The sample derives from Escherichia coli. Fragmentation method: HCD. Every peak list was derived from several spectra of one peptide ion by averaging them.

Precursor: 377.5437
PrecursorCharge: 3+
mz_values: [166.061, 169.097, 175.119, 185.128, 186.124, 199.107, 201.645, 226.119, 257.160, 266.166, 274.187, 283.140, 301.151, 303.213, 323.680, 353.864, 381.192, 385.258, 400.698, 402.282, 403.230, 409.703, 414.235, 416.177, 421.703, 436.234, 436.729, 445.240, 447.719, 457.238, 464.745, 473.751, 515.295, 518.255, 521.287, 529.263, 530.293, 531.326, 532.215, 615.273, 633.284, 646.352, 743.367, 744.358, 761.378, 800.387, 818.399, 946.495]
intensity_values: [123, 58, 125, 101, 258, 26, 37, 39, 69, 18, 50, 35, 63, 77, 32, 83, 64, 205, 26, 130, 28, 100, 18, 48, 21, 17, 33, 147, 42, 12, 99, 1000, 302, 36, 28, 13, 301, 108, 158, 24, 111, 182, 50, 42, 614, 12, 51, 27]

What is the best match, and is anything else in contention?
ALGKDDEVRK (prob. 0.99)

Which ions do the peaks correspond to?
185.128 b2, 186.124 internal GK, 201.645 y3^2+, 257.160 y4-H2O^2+, 266.166 y4^2+, 301.151 internal GKD, 303.213 y2, 323.680 y5^2+, 353.864 y9^3+, 381.192 y6^2+, 385.258 y3-NH3, 402.282 y3, 414.235 internal LGKD, 416.177 internal GKDD, 436.234 y7-H2O^2+, 436.729 y7-NH3^2+, 445.240 y7^2+, 464.745 y8-H2O^2+, 473.751 y8^2+, 521.287 y9-H2O^2+, 530.293 y9^2+, 531.326 y4, 646.352 y5, 743.367 y6-H2O, 744.358 y6-NH3, 761.378 y6, 946.495 y8